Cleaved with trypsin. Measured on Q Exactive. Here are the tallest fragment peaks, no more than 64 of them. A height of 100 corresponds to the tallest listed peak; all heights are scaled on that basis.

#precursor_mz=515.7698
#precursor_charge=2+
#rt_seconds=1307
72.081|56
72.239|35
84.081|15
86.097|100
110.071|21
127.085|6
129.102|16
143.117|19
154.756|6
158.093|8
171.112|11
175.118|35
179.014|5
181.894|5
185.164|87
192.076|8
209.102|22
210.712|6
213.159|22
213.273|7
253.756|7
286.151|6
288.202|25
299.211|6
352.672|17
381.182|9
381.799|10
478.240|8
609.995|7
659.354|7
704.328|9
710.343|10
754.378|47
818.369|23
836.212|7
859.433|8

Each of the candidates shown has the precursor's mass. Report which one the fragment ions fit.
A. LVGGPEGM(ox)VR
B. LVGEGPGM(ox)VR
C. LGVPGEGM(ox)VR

Result: A, LVGGPEGM(ox)VR. Match counts for b and y ions: 7 for A, 5 for B and 4 for C.

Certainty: 98%
Fragment assignments:
mz,ion
72.08,immonium V
86.10,immonium L/I
158.09,y(1)-NH3
175.12,y(1)
185.16,a(2)
213.16,b(2)
352.67,y(6)++
381.18,y(7)++
478.24,y(4)
704.33,y(6)
754.38,y(8)-CH4SO
818.37,y(8)